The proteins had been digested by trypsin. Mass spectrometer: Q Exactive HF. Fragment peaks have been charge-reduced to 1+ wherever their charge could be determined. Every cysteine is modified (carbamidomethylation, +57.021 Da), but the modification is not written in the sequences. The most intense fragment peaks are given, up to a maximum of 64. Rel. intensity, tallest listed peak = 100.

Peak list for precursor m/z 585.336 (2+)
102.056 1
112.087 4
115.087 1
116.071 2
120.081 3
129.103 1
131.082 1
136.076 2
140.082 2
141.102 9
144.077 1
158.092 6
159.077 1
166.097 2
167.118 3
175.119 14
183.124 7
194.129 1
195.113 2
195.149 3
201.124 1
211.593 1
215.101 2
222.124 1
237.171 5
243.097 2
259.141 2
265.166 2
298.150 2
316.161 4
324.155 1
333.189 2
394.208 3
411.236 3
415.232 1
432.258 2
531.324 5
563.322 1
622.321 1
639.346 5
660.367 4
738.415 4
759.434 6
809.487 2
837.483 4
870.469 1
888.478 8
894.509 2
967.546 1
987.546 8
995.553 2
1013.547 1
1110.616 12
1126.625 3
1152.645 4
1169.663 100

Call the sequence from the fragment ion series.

The precursor appears at m/z 585.336 with charge 2+; its neutral mass is 1168.657 Da.

With water plus a proton (19.018) as the starting point, the y ladder from the C-terminus reads:
y1 175.119: +156.101 = R
y3 333.189: +158.070 = perhaps A + S, or G + T (order unknown)
y4 432.258: +99.069 = V
y5 531.324: +99.066 = V
y6 660.367: +129.043 = E
y7 759.434: +99.067 = V
y8 888.478: +129.044 = E
y9 987.546: +99.068 = V
Gap from the last y ion to MH+: 182.12 = R with the terminal +26.02

From the N-terminus, the b series, with one proton (1.007) as its origin:
b1 183.124: +182.117 = R with the terminal +26.02
b3 411.236: +228.112 = perhaps D + L/I, or E + V, or M + P (order unknown)
b5 639.346: +228.110 = perhaps D + L/I, or E + V, or M + P (order unknown)
b6 738.415: +99.069 = V
b7 837.483: +99.068 = V
b8 894.509: +57.026 = G
b9 995.553: +101.044 = T
Remainder from the last b ion to MH+ minus water: 156.10 = R

The matching sequence is (+26)-RVEVEVVGTR, which has a calculated mass of 1168.656 Da.

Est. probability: 90%
Fragment ions: 102.056 = imm. E, 112.087 = imm. R-NH3, 158.092 = y1-NH3, 175.119 = y1, 183.124 = b1, 259.141 = y2-NH3, 265.166 = b2-NH3, 316.161 = y3-NH3, 333.189 = y3, 394.208 = b3-NH3, 411.236 = b3, 415.232 = y4-NH3, 432.258 = y4, 531.324 = y5, 622.321 = b5-NH3, 639.346 = b5, 660.367 = y6, 738.415 = b6, 759.434 = y7, 809.487 = a7, 837.483 = b7, 870.469 = y8-H2O, 888.478 = y8, 894.509 = b8, 987.546 = y9, 995.553 = b9, 1169.663 = parent